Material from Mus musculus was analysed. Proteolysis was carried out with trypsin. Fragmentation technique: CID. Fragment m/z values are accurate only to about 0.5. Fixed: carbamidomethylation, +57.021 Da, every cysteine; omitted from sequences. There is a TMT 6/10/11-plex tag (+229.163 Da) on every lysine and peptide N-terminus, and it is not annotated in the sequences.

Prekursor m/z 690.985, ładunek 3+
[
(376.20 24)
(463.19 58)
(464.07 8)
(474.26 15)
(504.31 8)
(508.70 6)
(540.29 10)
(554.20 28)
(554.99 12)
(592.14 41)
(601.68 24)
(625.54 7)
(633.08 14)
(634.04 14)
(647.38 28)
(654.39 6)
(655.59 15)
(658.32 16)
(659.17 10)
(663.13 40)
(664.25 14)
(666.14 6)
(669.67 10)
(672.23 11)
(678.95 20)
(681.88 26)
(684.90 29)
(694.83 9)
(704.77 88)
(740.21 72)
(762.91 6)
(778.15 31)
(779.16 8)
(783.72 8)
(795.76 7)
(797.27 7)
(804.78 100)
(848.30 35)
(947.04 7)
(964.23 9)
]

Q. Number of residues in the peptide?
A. Its length is 13 residues.

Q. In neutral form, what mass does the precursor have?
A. The neutral mass is 2069.933 Da, from (m/z − 1.00728) × 3.

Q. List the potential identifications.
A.
1. AHYACDCWDAESK, confident

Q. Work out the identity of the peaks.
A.
y1: 376.20
y2: 463.19
y3: 592.14
y4: 663.13
y5: 778.15
y6: 964.23
b4: 672.23
b6^2: 474.26
b8^2: 647.38
b9^2: 704.77
b10^2: 740.21
b11^2: 804.78
b12^2: 848.30
b4-H2O: 654.39
b11-H2O^2: 795.76
parent-H2O^3: 684.90
y2 M+1: 464.07
y4 M+1: 664.25
y5 M+1: 779.16

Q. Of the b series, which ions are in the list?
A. b4, b6, b8, b9, b10, b11 and b12.

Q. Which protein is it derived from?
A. Glycine--tRNA ligase (Gars1, Q9CZD3), residues 428 to 440.

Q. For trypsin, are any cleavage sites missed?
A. No.